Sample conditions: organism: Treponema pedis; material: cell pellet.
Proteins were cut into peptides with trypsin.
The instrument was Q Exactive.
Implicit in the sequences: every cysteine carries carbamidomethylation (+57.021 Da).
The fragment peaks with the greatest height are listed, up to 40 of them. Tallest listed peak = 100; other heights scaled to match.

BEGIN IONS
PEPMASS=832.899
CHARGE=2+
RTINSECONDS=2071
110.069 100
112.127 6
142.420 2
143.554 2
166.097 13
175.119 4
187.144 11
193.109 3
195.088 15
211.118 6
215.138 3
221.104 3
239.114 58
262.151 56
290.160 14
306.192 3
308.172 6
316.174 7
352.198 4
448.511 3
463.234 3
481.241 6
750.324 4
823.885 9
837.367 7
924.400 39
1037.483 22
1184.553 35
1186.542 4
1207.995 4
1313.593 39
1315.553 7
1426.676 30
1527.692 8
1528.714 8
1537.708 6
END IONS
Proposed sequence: HTIEFLSSGTSQDSR (0.99)
Modified residues: none; Matched intensity: 61%; Backbone bonds with an ion: 8 of 14; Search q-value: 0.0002; Protein: Oligopeptide ABC transporter substrate-bindingprotein (TPE_2092, S6A4N0); Observed mass: 1663.783 Da; Order taken from the database: H1-T2, S8-D13
Peak identities:
175.119	y1
187.144	int(TI-CO)
211.118	a2
215.138	int(TI)
221.104	b2-H2O
239.114	b2
262.151	y2
352.198	b3
463.234	b4-H2O
481.241	b4
823.885	prec-H2O++
837.367	y8
924.400	y9
1037.483	y10
1184.553	y11
1313.593	y12
1426.676	y13